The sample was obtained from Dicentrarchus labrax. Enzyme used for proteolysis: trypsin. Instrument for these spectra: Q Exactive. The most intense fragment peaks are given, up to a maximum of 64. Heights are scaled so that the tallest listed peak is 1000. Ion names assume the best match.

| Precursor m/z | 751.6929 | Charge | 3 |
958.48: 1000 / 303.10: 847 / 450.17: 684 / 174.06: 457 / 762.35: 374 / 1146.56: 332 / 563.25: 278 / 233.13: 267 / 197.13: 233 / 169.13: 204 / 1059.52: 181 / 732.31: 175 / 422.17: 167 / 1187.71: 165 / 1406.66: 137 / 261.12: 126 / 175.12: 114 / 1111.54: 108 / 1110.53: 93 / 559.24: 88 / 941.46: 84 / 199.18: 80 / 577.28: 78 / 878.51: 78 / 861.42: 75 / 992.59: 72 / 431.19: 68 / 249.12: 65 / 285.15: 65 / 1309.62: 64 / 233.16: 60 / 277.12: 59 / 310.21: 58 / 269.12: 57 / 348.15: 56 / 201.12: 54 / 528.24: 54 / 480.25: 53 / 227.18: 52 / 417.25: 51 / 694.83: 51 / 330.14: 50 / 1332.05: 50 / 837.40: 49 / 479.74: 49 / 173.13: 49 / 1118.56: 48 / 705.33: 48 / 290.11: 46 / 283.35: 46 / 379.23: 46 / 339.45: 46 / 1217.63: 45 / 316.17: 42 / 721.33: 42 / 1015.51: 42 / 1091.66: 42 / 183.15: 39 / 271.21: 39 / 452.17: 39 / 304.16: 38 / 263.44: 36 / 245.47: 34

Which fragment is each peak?
169.13: int PV-CO; 174.06: b1; 175.12: y1; 197.13: int PV; 199.18: int LL-CO; 227.18: int LL; 233.13: int PY-CO; 249.12: int EF-CO; 261.12: int PY; 269.12: int GNP; 277.12: int EF; 285.15: int LGN; 303.10: b2; 304.16: y2; 330.14: int PYS-H2O; 348.15: int PYS; 417.25: y3; 422.17: a3; 450.17: b3; 479.74: y8²⁺; 480.25: y8²⁺ iso1; 563.25: b4; 577.28: y4; 694.83: y12-H2O²⁺; 705.33: y5; 762.35: y6; 837.40: y15-NH3²⁺; 861.42: y7; 941.46: y8-NH3; 958.48: y8; 1059.52: y9; 1146.56: y10; 1309.62: y11; 1406.66: y12

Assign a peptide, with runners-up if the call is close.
{"(ac)-MEFLLGNPYSTPVGQC(cam)IER": 0.99}

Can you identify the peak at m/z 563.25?
The signal at m/z 563.25 is annotated b4: the first 4 residues (MEFL), charge 1+.

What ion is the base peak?
That peak, m/z 958.48, is y8: the last 8 residues (PVGQCIER), charge 1+.

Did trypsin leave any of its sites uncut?
The peptide contains none.

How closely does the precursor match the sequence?
Using the theoretical m/z of 751.6941, one obtains an error of -1.6 ppm.